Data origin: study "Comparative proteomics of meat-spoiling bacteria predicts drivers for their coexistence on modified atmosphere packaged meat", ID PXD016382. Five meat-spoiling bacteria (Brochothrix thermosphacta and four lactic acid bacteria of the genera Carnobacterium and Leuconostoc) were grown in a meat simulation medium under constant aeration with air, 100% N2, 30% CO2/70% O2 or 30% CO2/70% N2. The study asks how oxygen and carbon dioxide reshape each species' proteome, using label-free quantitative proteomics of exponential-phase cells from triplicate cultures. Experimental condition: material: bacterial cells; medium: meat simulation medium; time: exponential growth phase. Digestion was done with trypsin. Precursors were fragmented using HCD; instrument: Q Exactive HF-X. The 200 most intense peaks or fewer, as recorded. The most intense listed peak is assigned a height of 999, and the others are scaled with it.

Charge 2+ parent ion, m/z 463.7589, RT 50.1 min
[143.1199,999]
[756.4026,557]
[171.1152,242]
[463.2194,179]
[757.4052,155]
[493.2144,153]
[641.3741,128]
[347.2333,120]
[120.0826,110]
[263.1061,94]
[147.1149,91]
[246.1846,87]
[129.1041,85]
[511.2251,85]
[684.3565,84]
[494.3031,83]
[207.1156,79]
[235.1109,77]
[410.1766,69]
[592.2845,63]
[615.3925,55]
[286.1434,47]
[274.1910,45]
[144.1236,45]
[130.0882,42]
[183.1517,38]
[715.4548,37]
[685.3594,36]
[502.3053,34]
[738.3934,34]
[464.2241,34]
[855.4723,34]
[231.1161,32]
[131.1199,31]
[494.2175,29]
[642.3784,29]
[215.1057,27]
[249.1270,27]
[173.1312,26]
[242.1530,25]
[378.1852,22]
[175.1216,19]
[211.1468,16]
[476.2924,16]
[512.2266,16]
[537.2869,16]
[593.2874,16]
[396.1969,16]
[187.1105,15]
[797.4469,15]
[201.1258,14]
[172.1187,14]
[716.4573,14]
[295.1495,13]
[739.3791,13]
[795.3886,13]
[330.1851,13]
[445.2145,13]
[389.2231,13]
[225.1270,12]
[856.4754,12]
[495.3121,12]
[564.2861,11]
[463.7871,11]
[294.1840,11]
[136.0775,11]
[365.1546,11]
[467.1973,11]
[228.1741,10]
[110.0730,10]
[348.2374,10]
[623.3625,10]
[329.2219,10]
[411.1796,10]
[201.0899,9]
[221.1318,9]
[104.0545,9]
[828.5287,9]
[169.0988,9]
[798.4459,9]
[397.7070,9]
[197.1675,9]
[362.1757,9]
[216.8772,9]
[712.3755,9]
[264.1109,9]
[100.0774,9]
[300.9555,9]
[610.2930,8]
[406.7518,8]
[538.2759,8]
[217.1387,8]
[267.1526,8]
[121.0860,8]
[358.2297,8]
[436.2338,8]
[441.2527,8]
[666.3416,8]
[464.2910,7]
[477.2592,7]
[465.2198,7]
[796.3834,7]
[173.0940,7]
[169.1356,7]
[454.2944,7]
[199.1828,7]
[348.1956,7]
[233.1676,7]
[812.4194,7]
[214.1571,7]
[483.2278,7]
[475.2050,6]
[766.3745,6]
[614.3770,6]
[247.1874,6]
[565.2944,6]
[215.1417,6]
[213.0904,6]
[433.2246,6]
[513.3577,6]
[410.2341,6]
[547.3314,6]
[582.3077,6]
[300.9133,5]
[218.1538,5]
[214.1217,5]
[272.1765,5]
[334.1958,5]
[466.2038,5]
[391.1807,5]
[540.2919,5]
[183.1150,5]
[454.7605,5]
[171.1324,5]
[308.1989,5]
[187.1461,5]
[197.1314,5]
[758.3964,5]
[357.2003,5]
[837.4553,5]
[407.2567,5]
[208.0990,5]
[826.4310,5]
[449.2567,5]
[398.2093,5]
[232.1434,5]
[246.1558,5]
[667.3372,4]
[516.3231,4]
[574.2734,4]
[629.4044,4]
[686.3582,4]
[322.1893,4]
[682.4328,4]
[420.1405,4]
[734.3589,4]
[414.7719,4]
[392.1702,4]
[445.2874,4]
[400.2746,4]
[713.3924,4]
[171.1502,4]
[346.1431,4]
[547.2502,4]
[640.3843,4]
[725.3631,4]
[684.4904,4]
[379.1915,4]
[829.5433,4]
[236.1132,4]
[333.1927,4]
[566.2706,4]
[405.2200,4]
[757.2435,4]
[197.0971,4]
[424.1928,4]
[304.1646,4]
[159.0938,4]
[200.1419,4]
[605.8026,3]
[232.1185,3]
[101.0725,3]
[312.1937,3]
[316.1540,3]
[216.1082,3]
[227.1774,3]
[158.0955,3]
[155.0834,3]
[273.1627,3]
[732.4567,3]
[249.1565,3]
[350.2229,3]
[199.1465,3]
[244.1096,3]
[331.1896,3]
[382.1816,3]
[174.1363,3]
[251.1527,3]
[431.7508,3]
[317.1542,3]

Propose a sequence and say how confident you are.
#1 AVDFFTVK [99%]

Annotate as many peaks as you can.
120.0826 is immonium F, 121.0860 is immonium F isotope, 129.1041 is y_1-H2O, 130.0882 is y_1-NH3, 143.1199 is a_2, 144.1236 is a_2 isotope, 147.1149 is y_1, 171.1152 is b_2, 172.1187 is b_2 isotope, 173.1312 is internal TV-CO, 174.1363 is internal TV-CO isotope, 183.1150 is internal TV-H2O, 187.1105 is internal VD-CO, 201.1258 is internal TV, 215.1057 is internal VD, 216.1082 is internal VD isotope, 221.1318 is internal FT-CO, 228.1741 is y_2-H2O, 231.1161 is internal FT-H2O, 232.1185 is internal FT-H2O isotope, 235.1109 is internal DF-CO, 236.1132 is internal DF-CO isotope, 246.1846 is y_2, 247.1874 is y_2 isotope, 249.1270 is internal FT, 263.1061 is internal DF, 264.1109 is internal DF isotope, 267.1526 is internal FF-CO, 286.1434 is b_3, 295.1495 is internal FF, 329.2219 is y_3-H2O, 330.1851 is internal FTV-H2O, 331.1896 is internal FTV-H2O isotope, 347.2333 is y_3, 348.1956 is internal FTV, 348.2374 is y_3 isotope, 362.1757 is internal VDF, 378.1852 is internal FFT-H2O, 379.1915 is internal FFT-H2O isotope, 396.1969 is internal FFT, 410.1766 is internal DFF, 411.1796 is internal DFF isotope, 476.2924 is y_4-H2O, 494.3031 is y_4, 511.2251 is internal DFFT, 512.2266 is internal DFFT isotope, 623.3625 is y_5-H2O, 641.3741 is y_5, 642.3784 is y_5 isotope, 738.3934 is y_6-H2O, 739.3791 is y_6-NH3, 756.4026 is y_6, 757.4052 is y_6 isotope, 837.4553 is y_7-H2O, 855.4723 is y_7, 856.4754 is y_7 isotope

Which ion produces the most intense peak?
At m/z 143.1199: a_2, corresponding to the first 2 residues (AV), charge 1+, minus CO.